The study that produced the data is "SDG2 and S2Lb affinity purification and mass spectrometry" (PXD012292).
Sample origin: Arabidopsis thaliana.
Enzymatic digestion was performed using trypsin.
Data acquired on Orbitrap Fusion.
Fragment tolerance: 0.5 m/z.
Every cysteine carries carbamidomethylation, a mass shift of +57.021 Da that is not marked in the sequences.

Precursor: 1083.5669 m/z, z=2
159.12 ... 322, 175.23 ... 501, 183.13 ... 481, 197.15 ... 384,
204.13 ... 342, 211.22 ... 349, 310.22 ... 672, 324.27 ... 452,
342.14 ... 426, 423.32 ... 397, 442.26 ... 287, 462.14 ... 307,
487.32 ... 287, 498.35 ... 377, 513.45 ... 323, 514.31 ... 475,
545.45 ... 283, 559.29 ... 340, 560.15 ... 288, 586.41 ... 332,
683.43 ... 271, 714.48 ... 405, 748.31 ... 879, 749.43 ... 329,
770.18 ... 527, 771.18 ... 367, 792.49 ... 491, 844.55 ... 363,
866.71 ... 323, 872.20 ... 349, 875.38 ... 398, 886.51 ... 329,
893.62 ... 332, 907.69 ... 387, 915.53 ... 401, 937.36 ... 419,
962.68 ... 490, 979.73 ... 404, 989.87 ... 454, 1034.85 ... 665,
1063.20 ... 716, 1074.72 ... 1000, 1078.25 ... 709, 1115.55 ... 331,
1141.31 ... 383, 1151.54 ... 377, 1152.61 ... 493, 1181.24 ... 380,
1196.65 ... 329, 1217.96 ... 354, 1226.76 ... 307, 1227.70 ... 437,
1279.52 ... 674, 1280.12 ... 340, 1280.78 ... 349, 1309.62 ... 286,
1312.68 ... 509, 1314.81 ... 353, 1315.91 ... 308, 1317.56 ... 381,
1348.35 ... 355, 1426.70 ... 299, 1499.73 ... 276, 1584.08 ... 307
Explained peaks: 175.23 [y1], 514.31 [y4], 748.31 [y6], 962.68 [y8], 1196.65 [y10], 1584.08 [y14], 792.49 [y14^2], 197.15 [b2], 310.22 [b3], 423.32 [b4], 1074.72 [precursor-18^2], 749.43 [y6 isotope]
Rank 1: VPIICTGNDFSTLYAP(+15.99)LIR
Reliability: fair, 70%
Runners-up: n/a
Observed mass: 2165.119 Da